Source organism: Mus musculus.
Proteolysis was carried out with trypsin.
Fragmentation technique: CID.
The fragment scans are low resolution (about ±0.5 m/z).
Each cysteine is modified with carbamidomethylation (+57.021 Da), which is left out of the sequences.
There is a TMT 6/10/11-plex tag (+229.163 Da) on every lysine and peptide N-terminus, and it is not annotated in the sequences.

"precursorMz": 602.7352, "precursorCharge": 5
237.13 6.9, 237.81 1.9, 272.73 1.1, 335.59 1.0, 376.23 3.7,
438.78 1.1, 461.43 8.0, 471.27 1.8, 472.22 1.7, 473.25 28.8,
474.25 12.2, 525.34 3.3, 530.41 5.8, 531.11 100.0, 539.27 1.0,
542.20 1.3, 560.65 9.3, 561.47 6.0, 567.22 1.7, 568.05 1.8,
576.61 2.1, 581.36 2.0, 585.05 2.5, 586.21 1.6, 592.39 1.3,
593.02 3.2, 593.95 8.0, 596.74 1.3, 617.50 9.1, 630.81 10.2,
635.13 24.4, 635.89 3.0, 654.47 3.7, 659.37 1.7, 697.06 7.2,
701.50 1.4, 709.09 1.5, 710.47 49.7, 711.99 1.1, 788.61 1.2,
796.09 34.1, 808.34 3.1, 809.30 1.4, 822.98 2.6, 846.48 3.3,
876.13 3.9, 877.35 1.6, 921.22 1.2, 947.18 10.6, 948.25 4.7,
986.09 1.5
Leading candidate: SAYEAGIQALKPPDAPGPDEAPK (prob. 99%)
PTMs: only the fixed ones | Formula: C127[13C]12H220N29[15N]3O41 | Monoisotopic mass: 3008.6427 Da | Share of listed intensity explained: 46% | Bonds covered: 8 of 22 | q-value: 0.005 | Species: Mus musculus | Measured neutral mass: 3008.640 Da | Order not fixed by the main ion series: S1-G6, P12-A21
What each peak is:
376.23  y1
473.25  y2
237.13  y2++
710.47  y12++
593.02  y13+++
630.81  y14+++
654.47  y15+++
808.34  b6
461.43  b7++
560.65  b9++
617.50  b10++
796.09  b11++
474.25  y2 13C
809.30  b6 13C